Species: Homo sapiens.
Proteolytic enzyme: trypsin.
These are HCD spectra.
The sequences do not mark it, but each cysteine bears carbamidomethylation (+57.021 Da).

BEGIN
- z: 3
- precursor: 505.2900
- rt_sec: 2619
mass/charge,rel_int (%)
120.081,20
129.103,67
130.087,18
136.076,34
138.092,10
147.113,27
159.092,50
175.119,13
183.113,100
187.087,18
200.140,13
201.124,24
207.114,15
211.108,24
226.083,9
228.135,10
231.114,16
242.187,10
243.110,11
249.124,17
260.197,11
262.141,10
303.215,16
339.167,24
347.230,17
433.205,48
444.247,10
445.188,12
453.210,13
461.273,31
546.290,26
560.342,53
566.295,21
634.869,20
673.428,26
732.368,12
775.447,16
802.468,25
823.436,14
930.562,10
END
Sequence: EVQNLKEIVNSLK 0.99
Monoisotopic mass: 1512.8512 Da
Explained intensity: 52%
Bonds covered: 8 of 12
Source protein: Fibroleukin (FGL2, Q14314)
Position in protein: 81-93
Matched peaks:
- 147.11: y1
- 260.20: y2
- 347.23: y3
- 461.27: y4
- 560.34: y5
- 673.43: y6
- 802.47: y7
- 930.56: y8
- 129.10: y1-H2O
- 130.09: y1-NH3
- 242.19: y2-H2O
- 444.25: y4-NH3
- 634.87: y11-NH3++
- 211.11: b2-H2O
- 339.17: b3-H2O
- 453.21: b4-H2O
- 566.30: b5-H2O
- 823.44: b7-H2O
- 201.12: a2
- 200.14: internal VQ-CO
- 228.14: internal VQ
- 243.11: internal QN